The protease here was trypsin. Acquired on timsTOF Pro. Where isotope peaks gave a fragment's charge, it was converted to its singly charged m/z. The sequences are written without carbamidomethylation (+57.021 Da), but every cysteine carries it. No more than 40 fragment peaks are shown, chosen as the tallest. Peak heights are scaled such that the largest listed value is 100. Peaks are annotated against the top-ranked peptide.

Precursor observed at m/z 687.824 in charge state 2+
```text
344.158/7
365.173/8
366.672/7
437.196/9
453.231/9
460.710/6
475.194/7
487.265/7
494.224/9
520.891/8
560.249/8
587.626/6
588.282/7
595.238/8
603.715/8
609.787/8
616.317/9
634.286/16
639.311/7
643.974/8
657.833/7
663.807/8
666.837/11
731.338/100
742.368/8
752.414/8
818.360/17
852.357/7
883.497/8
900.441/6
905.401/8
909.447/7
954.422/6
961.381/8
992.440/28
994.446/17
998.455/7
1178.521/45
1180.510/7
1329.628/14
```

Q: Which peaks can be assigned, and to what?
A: y5 634.286 | y6 731.338 | y7 818.360 | y8 905.401 | y9 992.440 | y10 1178.521

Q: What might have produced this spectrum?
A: PVWSSSPPTCEK (near certain)